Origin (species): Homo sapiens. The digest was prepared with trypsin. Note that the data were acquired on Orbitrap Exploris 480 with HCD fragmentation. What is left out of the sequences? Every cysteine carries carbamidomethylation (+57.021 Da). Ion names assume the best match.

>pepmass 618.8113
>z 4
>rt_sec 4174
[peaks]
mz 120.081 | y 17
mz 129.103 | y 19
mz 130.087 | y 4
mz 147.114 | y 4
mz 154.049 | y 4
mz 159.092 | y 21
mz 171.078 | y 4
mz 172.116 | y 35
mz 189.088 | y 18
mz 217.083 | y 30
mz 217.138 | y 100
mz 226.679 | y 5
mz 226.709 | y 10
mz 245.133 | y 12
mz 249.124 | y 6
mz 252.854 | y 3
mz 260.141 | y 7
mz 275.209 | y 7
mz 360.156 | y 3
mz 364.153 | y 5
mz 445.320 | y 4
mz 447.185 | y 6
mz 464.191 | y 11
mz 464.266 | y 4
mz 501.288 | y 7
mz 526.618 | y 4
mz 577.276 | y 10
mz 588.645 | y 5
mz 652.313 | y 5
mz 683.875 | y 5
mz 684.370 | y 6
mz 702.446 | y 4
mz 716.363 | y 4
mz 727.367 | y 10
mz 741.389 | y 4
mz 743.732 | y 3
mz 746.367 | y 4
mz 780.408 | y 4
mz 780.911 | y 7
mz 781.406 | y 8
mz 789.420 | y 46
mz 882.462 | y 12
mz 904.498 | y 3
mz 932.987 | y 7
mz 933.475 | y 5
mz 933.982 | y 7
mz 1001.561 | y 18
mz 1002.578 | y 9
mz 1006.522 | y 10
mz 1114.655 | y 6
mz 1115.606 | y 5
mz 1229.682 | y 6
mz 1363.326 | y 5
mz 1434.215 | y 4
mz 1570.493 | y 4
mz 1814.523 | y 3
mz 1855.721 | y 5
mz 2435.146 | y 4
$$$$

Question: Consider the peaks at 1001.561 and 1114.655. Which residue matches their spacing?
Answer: Gap: 113.094 | Match: leucine or isoleucine (L/I) | Residue mass: 113.084

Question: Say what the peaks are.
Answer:
147.114 y(1)
275.209 y(2)
445.320 y(4)
1001.561 y(9)
501.288 y(9)^2
1114.655 y(10)
1229.682 y(11)
683.875 y(12)^2
789.420 y(14)^2
526.618 y(14)^3
882.462 y(15)^2
588.645 y(15)^3
932.987 y(16)^2
1006.522 y(17)^2
245.133 b(2)
129.103 y(1)-H2O
130.087 y(1)-NH3
780.911 y(14)-NH3^2
217.138 a(2)
189.088 int(SE-CO)
217.083 int(SE)
249.124 int(FT)
364.153 int(SEF)
464.191 int(PNHD)
577.276 int(PNHDL)
120.081 Imm-F
159.092 Imm-W
684.370 y(12)^2 isotope
781.406 y(14)-NH3^2 isotope

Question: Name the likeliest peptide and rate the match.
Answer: {"MISEFTWPNHDLPSDKEAVKK": 0.99}

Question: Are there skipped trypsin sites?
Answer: Uncut after K16 and K20; total 2.

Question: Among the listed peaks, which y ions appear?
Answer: y1, y2, y4, y9, y10, y11, y12, y14, y15, y16 and y17.